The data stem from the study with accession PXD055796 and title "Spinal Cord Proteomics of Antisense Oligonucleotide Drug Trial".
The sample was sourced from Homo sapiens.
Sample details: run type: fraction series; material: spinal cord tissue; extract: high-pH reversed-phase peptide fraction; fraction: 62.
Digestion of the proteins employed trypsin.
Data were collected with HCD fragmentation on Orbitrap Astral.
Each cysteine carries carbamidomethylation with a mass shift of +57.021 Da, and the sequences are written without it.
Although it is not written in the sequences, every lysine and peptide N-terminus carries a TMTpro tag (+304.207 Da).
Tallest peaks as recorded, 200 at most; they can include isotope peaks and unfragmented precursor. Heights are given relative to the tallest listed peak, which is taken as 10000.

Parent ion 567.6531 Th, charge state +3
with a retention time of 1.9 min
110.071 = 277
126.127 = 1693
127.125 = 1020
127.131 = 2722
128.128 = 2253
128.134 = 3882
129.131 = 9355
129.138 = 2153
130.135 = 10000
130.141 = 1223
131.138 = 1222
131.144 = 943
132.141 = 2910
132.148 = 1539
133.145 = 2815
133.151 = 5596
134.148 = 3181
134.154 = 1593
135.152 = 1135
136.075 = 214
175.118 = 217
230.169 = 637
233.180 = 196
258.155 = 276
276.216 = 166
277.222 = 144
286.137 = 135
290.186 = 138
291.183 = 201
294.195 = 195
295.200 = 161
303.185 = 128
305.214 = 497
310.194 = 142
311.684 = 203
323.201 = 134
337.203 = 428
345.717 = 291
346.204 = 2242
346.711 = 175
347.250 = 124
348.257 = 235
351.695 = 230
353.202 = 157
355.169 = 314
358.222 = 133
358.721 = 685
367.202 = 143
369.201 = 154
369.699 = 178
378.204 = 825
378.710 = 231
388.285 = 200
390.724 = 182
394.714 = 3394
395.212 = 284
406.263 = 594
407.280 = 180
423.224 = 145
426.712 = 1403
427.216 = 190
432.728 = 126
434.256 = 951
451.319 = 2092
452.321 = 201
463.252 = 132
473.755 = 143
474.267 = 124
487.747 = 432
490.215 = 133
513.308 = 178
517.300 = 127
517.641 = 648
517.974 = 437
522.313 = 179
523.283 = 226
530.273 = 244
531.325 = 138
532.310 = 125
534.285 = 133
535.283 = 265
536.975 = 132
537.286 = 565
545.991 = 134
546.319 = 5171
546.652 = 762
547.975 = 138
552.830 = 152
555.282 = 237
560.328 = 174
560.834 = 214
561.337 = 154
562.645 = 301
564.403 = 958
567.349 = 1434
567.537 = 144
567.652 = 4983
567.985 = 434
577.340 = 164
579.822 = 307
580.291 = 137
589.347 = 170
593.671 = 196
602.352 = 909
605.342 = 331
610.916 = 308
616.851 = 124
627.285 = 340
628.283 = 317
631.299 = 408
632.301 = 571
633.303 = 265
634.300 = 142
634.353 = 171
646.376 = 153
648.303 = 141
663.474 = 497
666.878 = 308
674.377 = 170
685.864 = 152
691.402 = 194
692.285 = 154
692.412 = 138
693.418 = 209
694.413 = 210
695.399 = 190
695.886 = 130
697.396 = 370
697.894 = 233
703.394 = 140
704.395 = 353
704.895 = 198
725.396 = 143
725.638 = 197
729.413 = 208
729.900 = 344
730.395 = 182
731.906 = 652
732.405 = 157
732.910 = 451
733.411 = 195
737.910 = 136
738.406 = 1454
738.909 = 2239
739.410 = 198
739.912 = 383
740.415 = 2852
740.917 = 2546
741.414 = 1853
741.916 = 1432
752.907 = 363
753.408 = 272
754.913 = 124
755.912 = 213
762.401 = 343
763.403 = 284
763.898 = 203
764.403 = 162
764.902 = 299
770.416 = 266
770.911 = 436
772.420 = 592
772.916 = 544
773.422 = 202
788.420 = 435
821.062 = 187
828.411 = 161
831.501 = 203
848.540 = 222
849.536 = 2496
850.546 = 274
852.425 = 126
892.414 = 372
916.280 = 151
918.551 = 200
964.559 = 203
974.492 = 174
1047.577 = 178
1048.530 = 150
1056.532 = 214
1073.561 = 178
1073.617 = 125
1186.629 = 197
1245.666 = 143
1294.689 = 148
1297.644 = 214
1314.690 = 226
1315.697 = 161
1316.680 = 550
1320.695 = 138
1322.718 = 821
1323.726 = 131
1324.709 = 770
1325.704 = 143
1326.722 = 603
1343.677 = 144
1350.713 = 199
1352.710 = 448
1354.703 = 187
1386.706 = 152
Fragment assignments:
ion	m/z
y1 +K	451.32
y2 +I	564.40
y3 +V	663.47
y5 +GE	849.54
y6 +D	964.56
y7++ +R	560.83
y8++ +M[Oxidation]	634.35
b1 +E	434.26
b3++ +M[Oxidation]R	369.20
b4 +D	852.43
b4++	426.71
y6-NH3++	474.27
y8-CH4SO++	602.35
b4-CH4SO	788.42
b5-NH3	892.41
b8-CH4SO	1186.63
a1	406.26
precursor-CH4SO+++	546.32
precursor+++	567.65
intact tag	305.21
reporter	126.13
reporter	127.13
reporter	127.13
reporter	128.13
reporter	128.13
reporter	129.13
reporter	129.14
reporter	130.14
reporter	130.14
reporter	131.14
reporter	131.14
reporter	132.14
reporter	132.15
reporter	133.15
reporter	133.15
reporter	134.15
reporter	134.15
reporter	135.15
b4++ isotope	427.22
y1 isotope	452.32
precursor-CH4SO+++ isotope	546.65
y7++ isotope	561.34
precursor+++ isotope	567.99
y5 isotope	850.55
Rank 1: EM[Oxidation]RDGEVIK
Confidence: almost certain, 99%
Elemental formula: C60[13C]14H127N15[15N]4O23S | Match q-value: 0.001 | Species: Homo sapiens | Specificity: one end was not made by the enzyme